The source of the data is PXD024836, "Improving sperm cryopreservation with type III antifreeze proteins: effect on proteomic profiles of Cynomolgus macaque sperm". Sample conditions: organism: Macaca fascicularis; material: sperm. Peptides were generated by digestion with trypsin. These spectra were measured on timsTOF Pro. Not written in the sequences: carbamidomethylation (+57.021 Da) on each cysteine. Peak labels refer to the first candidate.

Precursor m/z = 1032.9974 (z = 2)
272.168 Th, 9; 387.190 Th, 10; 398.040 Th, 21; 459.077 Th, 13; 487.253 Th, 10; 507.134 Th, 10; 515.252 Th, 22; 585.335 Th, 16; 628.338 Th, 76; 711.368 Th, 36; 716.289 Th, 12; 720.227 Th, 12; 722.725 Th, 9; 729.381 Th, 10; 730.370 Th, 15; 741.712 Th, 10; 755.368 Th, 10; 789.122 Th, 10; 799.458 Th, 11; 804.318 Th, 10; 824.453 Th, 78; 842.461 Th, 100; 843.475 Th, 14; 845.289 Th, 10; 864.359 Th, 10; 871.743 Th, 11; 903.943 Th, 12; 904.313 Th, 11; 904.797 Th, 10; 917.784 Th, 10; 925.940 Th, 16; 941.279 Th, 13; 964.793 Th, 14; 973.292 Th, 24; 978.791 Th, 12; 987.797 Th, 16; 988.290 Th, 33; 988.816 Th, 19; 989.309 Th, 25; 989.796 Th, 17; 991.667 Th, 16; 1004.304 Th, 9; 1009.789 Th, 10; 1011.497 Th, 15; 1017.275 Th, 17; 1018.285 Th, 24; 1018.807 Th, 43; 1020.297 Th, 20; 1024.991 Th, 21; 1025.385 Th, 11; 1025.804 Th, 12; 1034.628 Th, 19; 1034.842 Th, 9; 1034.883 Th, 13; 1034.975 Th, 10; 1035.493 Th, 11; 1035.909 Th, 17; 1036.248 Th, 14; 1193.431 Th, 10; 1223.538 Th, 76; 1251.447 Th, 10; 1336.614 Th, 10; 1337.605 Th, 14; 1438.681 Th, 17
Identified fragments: 387.190 = b3 | 487.253 = a4 | 515.252 = b4 | 628.338 = b5 | 711.368 = b6-H2O | 729.381 = b6 | 824.453 = b7-H2O | 842.461 = b7 | 1223.538 = y10 | 1336.614 = y11
Putative peptide: (carb)-SQKQITIPSQEQEYSQK
Assignment confidence: outside chance